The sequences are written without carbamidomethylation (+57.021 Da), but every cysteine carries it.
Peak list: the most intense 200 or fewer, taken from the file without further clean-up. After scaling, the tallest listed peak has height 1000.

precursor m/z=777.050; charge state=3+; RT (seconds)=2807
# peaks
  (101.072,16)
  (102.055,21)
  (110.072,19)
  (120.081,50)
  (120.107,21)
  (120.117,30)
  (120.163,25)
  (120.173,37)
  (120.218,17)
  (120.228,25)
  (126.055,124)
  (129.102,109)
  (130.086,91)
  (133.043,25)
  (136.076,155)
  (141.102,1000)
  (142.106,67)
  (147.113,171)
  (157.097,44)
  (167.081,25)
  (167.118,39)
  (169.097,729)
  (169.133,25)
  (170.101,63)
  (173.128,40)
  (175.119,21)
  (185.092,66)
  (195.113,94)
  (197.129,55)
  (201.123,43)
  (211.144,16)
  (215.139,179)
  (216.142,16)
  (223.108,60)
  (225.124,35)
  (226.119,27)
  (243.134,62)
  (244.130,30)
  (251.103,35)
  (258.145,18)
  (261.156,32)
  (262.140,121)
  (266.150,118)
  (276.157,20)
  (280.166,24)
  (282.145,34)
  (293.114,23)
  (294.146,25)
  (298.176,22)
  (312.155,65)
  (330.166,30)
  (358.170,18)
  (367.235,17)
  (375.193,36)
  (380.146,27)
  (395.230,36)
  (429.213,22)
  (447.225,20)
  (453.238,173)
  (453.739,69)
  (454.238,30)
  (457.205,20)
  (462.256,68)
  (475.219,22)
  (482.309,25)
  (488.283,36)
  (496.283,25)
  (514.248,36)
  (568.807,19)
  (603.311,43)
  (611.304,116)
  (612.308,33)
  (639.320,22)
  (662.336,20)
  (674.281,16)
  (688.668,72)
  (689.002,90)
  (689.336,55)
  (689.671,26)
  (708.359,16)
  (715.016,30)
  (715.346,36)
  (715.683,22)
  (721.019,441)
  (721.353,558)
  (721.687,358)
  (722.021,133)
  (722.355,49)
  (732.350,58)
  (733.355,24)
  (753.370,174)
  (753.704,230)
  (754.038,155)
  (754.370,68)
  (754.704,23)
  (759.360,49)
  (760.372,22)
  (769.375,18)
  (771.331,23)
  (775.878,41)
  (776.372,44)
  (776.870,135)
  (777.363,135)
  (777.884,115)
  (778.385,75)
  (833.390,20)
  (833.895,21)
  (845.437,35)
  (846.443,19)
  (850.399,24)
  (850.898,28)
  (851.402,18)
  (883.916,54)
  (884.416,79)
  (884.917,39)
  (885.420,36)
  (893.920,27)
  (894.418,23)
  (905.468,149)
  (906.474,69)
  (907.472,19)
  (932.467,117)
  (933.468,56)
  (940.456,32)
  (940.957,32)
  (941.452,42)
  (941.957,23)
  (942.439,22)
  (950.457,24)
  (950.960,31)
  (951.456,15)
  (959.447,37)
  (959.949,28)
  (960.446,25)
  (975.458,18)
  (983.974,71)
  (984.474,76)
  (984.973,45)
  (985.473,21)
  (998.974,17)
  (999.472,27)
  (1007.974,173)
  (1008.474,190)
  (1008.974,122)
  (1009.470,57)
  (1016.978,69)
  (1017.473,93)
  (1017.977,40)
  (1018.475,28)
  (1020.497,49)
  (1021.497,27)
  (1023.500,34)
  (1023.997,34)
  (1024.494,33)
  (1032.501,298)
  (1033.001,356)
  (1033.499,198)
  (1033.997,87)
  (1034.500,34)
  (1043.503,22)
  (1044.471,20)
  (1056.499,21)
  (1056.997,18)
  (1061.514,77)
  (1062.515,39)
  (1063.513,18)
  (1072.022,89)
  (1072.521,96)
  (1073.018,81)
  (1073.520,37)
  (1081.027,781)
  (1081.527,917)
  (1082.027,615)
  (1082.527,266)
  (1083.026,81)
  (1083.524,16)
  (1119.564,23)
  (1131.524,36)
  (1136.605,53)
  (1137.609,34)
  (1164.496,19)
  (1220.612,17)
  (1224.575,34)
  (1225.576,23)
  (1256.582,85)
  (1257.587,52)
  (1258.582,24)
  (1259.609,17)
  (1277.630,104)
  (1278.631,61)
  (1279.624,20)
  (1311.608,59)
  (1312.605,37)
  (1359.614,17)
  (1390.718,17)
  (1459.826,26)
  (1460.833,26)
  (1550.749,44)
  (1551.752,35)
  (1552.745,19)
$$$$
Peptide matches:
1. APPPSLTDCIGTVDSRAESIDK - confident
PTMs: only the fixed ones; Elemental formula: C97H161N27O37S; Theoretical neutral mass: 2328.1267 Da; Backbone bonds with an ion: 18 of 21; Precursor neutral mass: 2328.128 Da; Residues whose order the peaks leave open: S15-R16, A17-E18, S19-I20
Fragment assignments: E immonium 102.055; y1-H2O 129.102; y1-NH3 130.086; C(cam) immonium 133.043; a2 141.102; a2 isotope 142.106; y1 147.113; int(PS-CO) 157.097; int(PS-H2O) 167.081; int(PP-CO) 167.118; b2 169.097; b2 isotope 170.101; int(SL-CO) 173.128; int(PS) 185.092; int(PP) 195.113; int(LT-H2O) 197.129; int(SL) 201.123; int(LT) 215.139; int(LT) isotope 216.142; y2-H2O 244.130; int(GTV) 258.145; y2 262.140; b3 266.150; int(PSL-H2O) 280.166; int(PPS) 282.145; int(PSL) 298.176; int(LTD-H2O) 312.155; int(LTD) 330.166; int(PPSL) 395.230; y8 2+ 453.238; y8 2+ isotope 453.739; y8 2+ 2nd isotope 454.238; y4 462.256; int(PSLTD) 514.248; int(PPSLTD) 611.304; int(PPSLTD) isotope 612.308; y12 2+ 639.320; y6 662.336; int(PSLTDC) 674.281; y19 3+ 688.668; y19 3+ isotope 689.002; y19 3+ 2nd isotope 689.336; y19 3+ 3rd isotope 689.671; y20 3+ 721.019; y20 3+ isotope 721.353; y20 3+ 2nd isotope 721.687; y20 3+ 3rd isotope 722.021; y21 3+ 753.370; y21 3+ isotope 753.704; y21 3+ 2nd isotope 754.038; y21 3+ 3rd isotope 754.370; y15 2+ 833.390; y15 2+ isotope 833.895; y16 2+ 883.916; y16 2+ isotope 884.416; y16 2+ 2nd isotope 884.917; y16 2+ 3rd isotope 885.420; y8 905.468; y8 isotope 906.474; y8 2nd isotope 907.472; y17 2+ 940.456; y17 2+ isotope 940.957; y17 2+ 2nd isotope 941.452; y17 2+ 3rd isotope 941.957; y18-NH3 2+ 975.458; y18 2+ 983.974; y18 2+ isotope 984.474; y18 2+ 2nd isotope 984.973; y18 2+ 3rd isotope 985.473; y9 1020.497; y9 isotope 1021.497; y19-H2O 2+ 1023.500; y19-H2O 2+ isotope 1023.997; y19-H2O 2+ 2nd isotope 1024.494; y19 2+ 1032.501; y19 2+ isotope 1033.001; y19 2+ 2nd isotope 1033.499; y19 2+ 3rd isotope 1033.997; y20-H2O 2+ 1072.022; y20-H2O 2+ isotope 1072.521; y20-H2O 2+ 2nd isotope 1073.018; y20-H2O 2+ 3rd isotope 1073.520; y20 2+ 1081.027; y20 2+ isotope 1081.527; y20 2+ 2nd isotope 1082.027; y20 2+ 3rd isotope 1082.527; y10 1119.564; y11 1220.612; y12 1277.630; y12 isotope 1278.631; y12 2nd isotope 1279.624; y13 1390.718; y14 1550.749; y14 isotope 1551.752; y14 2nd isotope 1552.745

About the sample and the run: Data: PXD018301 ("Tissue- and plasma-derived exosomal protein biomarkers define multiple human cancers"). Species listed for the study: Homo sapiens and Mus musculus. Sample conditions: strain: AsPC-1 (pancreatic cancer cell line); material: exosomes from cell culture supernatant; extract: sequential ultracentrifugation, tryptic digest. The protease used was trypsin. How were the ions fragmented? By HCD.